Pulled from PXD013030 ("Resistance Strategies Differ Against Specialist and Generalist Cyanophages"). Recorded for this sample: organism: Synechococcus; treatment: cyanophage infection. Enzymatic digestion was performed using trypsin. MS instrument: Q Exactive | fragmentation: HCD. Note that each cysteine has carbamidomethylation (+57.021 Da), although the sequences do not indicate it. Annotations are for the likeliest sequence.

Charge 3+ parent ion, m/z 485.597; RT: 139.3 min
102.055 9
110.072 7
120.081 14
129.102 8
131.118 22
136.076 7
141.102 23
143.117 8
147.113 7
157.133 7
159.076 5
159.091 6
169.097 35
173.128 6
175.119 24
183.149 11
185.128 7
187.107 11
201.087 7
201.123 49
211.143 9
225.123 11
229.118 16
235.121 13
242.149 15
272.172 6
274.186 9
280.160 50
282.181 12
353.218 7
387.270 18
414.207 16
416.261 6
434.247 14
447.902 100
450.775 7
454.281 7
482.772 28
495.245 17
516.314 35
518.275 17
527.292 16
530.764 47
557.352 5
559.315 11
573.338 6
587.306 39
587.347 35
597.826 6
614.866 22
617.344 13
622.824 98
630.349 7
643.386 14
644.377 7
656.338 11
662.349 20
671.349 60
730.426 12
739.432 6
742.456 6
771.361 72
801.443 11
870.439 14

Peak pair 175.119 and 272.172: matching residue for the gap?
The separation is 97.053, consistent with proline (P) at residue mass 97.053.

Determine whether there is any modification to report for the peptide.
No.

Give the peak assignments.
y(1) at 175.119 | y(2) at 272.172 | y(4) at 559.315 | y(4)²⁺ at 280.160 | y(8)²⁺ at 495.245 | y(9)²⁺ at 530.764 | y(10)²⁺ at 587.306 | y(11)²⁺ at 622.824 | y(12)²⁺ at 671.349 | y(12)³⁺ at 447.902 | b(2) at 211.143 | b(3) at 282.181 | y(12)-H2O²⁺ at 662.349 | a(2) at 183.149 | internal PALA at 353.218 | imm(E) at 102.055

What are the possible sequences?
IPALASVEDMRPR (prob. 99%)